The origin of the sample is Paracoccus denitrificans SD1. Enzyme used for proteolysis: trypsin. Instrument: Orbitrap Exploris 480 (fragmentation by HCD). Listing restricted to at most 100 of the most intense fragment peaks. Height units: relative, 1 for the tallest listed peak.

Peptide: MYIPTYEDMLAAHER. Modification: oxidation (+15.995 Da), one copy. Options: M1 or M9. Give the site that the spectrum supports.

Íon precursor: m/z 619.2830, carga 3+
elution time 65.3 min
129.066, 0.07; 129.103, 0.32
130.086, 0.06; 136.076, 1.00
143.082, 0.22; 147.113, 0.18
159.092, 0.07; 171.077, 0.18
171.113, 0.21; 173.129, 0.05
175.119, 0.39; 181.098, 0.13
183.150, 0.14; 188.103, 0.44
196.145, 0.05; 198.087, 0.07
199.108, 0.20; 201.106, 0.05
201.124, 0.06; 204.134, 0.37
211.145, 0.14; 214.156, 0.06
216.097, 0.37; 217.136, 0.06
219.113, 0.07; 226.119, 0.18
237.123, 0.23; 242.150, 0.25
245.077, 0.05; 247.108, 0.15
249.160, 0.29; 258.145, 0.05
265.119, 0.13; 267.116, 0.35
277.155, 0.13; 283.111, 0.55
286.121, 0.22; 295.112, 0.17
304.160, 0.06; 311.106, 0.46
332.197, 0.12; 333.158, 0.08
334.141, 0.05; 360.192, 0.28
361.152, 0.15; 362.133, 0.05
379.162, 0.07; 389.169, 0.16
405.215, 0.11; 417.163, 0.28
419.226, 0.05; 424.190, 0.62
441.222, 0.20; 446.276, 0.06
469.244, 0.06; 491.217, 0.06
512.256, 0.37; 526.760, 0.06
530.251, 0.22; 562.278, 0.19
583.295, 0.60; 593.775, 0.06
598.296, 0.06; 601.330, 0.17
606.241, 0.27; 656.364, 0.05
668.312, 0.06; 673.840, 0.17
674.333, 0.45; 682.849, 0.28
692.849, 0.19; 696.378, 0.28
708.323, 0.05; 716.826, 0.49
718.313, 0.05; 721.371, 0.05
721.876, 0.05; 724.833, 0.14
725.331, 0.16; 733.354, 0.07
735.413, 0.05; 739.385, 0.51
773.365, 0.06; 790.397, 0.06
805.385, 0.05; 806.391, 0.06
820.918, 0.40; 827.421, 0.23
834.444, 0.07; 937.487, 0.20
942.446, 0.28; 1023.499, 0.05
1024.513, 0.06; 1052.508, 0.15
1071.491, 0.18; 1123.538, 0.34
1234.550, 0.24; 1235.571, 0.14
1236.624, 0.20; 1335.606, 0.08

The ion evidence from b2 at 311.106, y12^2 at 716.826 and y8 at 942.446 matches a modified M1 and not a modification on M9. The modification is on M1: M(ox)YIPTYEDMLAAHER.

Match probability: 0.99
Annotated peaks:
  175.119 y1 +R
  304.160 y2 +E
  441.222 y3 +H
  512.256 y4 +A
  583.295 y5 +A
  696.378 y6 +L
  827.421 y7 +M
  942.446 y8 +D
  1071.491 y9 +E
  1234.550 y10 +Y
  1335.606 y11 +T
  668.312 y11^2
  716.826 y12^2 +P
  773.365 y13^2 +I
  311.106 b2 +M(ox)Y
  424.190 b3 +I
  708.323 y12-NH3^2
  247.108 b2-CH4SO
  360.192 b3-CH4SO
  283.111 a2
  491.217 internal PTYE
  606.241 internal PTYED
  136.076 immonium Y